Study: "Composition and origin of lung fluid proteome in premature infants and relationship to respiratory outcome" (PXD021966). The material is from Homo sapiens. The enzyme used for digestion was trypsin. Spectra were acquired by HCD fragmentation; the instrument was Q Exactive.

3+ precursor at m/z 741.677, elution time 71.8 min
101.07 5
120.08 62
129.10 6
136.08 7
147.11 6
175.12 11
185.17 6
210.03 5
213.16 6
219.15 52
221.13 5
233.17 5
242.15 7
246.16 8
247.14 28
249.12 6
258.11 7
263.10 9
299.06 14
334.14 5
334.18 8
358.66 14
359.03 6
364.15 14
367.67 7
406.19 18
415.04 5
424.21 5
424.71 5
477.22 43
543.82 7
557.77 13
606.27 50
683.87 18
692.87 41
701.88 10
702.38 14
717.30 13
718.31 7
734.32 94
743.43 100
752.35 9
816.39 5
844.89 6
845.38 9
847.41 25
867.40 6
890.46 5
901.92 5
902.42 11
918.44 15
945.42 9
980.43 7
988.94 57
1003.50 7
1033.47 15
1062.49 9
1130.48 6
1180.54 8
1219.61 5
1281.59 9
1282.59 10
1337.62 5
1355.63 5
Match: none found
Precursor neutral mass: 2222.009 Da